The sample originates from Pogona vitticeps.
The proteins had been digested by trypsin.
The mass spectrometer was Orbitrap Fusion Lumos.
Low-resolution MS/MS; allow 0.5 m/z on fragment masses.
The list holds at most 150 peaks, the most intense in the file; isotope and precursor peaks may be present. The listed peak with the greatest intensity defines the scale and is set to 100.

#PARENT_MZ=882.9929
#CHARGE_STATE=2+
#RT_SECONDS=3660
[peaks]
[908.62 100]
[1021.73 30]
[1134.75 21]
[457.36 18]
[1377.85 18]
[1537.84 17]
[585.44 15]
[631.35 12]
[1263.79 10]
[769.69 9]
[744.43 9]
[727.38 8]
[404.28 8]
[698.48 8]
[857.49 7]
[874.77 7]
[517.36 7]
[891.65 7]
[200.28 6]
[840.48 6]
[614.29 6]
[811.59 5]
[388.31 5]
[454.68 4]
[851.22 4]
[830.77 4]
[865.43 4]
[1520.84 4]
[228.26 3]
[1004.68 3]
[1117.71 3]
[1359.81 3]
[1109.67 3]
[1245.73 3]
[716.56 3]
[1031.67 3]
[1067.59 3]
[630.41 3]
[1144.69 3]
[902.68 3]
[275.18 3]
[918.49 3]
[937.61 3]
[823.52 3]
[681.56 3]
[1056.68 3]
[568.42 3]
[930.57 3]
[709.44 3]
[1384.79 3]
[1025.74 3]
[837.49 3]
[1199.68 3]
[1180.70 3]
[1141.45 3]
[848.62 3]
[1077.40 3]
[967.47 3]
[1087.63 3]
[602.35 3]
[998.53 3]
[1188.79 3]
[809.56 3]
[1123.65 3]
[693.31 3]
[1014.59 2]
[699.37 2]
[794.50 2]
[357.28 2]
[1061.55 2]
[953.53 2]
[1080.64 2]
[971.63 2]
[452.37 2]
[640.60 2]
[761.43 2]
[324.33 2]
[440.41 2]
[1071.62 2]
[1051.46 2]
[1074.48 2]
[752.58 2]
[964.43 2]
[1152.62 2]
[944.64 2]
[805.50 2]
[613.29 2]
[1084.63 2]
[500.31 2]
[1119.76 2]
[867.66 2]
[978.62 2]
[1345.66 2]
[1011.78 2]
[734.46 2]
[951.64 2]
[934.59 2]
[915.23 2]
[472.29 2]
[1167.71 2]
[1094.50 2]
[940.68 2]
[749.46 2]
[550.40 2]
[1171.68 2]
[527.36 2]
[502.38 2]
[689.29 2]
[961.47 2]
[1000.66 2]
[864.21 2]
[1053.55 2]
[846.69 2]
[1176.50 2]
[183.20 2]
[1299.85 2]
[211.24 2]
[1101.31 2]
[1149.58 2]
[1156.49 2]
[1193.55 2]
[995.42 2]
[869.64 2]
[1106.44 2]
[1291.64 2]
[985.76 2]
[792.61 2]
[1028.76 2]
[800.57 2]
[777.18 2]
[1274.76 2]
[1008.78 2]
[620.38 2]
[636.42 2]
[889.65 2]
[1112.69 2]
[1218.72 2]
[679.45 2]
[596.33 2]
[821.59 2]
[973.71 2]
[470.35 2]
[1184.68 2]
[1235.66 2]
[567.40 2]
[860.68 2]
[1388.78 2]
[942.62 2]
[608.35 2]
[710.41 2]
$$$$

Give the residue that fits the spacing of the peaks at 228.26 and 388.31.
gap=160.05; residue=cysteine (C) with carbamidomethylation; residue mass=160.03

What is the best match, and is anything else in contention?
1. NIC(cam)NELLPLIKPQGR: 99%

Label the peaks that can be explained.
| m/z | ion |
|---|---|
| 200.28 | a2+ |
| 228.26 | b2+ |
| 388.31 | b3+ |
| 457.36 | y4+ |
| 502.38 | b4+ |
| 585.44 | y5+ |
| 613.29 | b5-H2O+ |
| 614.29 | b5-NH3+ |
| 631.35 | b5+ |
| 698.48 | y6+ |
| 699.37 | y6+ 13C |
| 727.38 | b6-NH3+ |
| 744.43 | b6+ |
| 769.69 | y13++ |
| 811.59 | y7+ |
| 840.48 | b7-NH3+ |
| 857.49 | b7+ |
| 891.65 | y8-NH3+ |
| 908.62 | y8+ |
| 937.61 | b8-NH3+ |
| 1004.68 | y9-NH3+ |
| 1021.73 | y9+ |
| 1067.59 | b9+ |
| 1134.75 | y10+ |
| 1180.70 | b10+ |
| 1263.79 | y11+ |
| 1377.85 | y12+ |
| 1537.84 | y13+ |

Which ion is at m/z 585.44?
The peak at m/z 585.44 belongs to y5+, i.e. the last 5 residues (KPQGR), charge 1+.

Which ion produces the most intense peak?
The ion y8+ accounts for m/z 908.62: the last 8 residues (PLIKPQGR), charge 1+.